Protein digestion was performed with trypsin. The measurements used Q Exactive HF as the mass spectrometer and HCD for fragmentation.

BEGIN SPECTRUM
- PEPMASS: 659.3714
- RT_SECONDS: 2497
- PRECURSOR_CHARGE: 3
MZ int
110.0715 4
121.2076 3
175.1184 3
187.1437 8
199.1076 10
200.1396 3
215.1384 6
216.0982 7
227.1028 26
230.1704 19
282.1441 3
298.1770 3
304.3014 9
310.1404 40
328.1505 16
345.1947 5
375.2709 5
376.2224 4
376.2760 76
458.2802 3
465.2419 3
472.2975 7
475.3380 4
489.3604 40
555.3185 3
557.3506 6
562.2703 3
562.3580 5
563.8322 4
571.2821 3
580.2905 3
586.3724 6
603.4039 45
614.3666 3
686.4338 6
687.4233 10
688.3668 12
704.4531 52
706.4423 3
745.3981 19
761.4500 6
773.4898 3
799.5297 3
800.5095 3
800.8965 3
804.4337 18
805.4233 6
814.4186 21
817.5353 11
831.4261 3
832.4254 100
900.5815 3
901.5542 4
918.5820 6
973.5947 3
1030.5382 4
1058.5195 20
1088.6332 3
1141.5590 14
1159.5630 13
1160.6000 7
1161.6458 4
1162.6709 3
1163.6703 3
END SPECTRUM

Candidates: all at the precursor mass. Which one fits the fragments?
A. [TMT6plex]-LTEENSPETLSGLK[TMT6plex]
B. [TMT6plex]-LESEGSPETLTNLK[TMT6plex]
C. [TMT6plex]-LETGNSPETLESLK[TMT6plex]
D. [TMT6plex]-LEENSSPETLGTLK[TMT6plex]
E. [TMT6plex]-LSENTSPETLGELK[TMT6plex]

[TMT6plex]-LESEGSPETLTNLK[TMT6plex], labeled B. b and y ions matched: 2 for A, 12 for B, 4 for C, 3 for D and 2 for E.

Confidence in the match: 0.99
Fragment assignments:
  187.1437 int(TL-CO)
  199.1076 int(PE-CO)
  215.1384 int(TL)
  216.0982 int(TN)
  227.1028 int(PE)
  230.1704 cleaved tag
  310.1404 int(PET-H2O)
  328.1505 int(PET)
  376.2760 y1
  472.2975 b2
  489.3604 y2
  563.8322 y8-H2O++
  586.3724 y3-NH3
  603.4039 y3
  686.4338 y4-H2O
  687.4233 y4-NH3
  688.3668 b4
  704.4531 y4
  745.3981 b5
  799.5297 y5-H2O
  800.5095 y5-NH3
  804.4337 a6
  814.4186 b6-H2O
  817.5353 y5
  832.4254 b6
  901.5542 y6-NH3
  918.5820 y6
  1058.5195 b8
  1141.5590 b9-H2O
  1159.5630 b9